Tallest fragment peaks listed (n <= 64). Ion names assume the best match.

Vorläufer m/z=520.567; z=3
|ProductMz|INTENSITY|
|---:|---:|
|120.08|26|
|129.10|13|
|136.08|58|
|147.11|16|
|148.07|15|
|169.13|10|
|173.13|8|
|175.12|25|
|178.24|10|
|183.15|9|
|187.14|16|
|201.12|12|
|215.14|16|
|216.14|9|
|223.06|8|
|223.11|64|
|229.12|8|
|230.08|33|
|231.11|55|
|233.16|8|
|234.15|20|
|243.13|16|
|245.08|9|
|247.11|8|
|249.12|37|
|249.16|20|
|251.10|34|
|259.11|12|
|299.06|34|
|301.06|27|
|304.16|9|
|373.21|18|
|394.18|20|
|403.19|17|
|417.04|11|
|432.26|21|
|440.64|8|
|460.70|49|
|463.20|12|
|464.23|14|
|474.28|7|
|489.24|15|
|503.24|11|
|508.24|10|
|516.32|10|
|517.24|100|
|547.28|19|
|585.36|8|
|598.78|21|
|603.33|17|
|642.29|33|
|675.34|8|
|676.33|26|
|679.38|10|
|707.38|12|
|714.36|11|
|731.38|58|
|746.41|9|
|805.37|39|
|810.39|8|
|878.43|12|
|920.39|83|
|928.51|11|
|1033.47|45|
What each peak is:
175.12: y1 +R
304.16: y2 +E
432.26: y3 +K
547.28: y4 +D
676.33: y5 +E
805.37: y6 +E
403.19: y6++
920.39: y7 +D
460.70: y7++
1033.47: y8 +L
517.24: y8++
598.78: y9++ +Y
642.29: y10++ +S
394.18: y6-H2O++
508.24: y8-H2O++
259.11: b2-H2O
249.12: a2
201.12: LD-CO internal
223.11: SY-CO internal
229.12: LD internal
245.08: DE internal
251.10: SY internal
120.08: immonium F
136.08: immonium Y
Top hit: EFSYLDEEDKER
ID confidence: 99%
PTMs: none
Theoretical neutral mass: 1558.6787 Da
Intensity explained: 56%
Bonds covered: 10 of 11
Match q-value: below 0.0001
Taxon: Caenorhabditis elegans
Precursor neutral mass: 1558.679 Da

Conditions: The sample material stems from Caenorhabditis elegans. Experimental condition: material: whole body; genotype: wild type; treatment: Escherichia coli OP50 (control); time: 12 h post L4 (young adult); medium: peptone-free medium plates. Digestion: trypsin. The measurements used Orbitrap Fusion Lumos as the mass spectrometer and HCD for fragmentation.